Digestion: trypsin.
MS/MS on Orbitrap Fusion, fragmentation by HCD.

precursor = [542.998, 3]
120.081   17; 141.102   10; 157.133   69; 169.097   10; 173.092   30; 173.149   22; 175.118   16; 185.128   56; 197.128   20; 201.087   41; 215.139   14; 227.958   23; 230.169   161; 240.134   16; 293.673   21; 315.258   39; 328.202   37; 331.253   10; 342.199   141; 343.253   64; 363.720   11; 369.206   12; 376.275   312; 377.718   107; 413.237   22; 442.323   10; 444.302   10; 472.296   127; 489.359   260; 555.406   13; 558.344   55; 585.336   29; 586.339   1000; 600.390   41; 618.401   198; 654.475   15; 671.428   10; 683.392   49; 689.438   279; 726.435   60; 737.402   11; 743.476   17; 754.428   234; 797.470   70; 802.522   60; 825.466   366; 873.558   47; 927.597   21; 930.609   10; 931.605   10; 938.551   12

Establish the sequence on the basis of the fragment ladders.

Taking the precursor at m/z 542.998 with its charge of 3+, we get a neutral mass of 1625.972 Da.

y ions, from the C-terminus, starting at water plus a proton (19.018):
y1 376.275: +357.257 = K(+229.16)
y2 489.359: +113.084 = L/I
y3 618.401: +129.042 = E
y4 689.438: +71.037 = A
y5 802.522: +113.084 = L/I
y6 873.558: +71.036 = A
From the final y ion to the full peptide (MH+): 753.42 = an unresolved gap

b series, N-terminal residue first, counted from a proton (1.007):
b1 343.253: +342.246 = L/I with the terminal +229.16
b2 472.296: +129.043 = E
b3 586.339: +114.043 = N
b4 683.392: +97.053 = P
b5 754.428: +71.036 = A
b6 825.466: +71.038 = A
b7 938.551: +113.085 = L/I

Peptide: (tmt)-IENPAAIAELK(tmt) | calculated mass: 1625.976 Da. Telling L from I takes more than these masses.

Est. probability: 0.99
Ions assigned: PA-CO internal at 141.102 | AI-CO internal at 157.133 | PA internal at 169.097 | AE-CO internal at 173.092 | AI internal at 185.128 | AE internal at 201.087 | whole tag at 230.169 | PAA internal at 240.134 | a1 at 315.258 | b1 at 343.253 | y1 at 376.275 | a2 at 444.302 | b2 at 472.296 | y2 at 489.359 | a3 at 558.344 | b3 at 586.339 | y3-H2O at 600.390 | y3 at 618.401 | y4-H2O at 671.428 | b4 at 683.392 | y4 at 689.438 | a5 at 726.435 | b5-NH3 at 737.402 | b5 at 754.428 | a6 at 797.470 | y5 at 802.522 | b6 at 825.466 | y6 at 873.558 | b7 at 938.551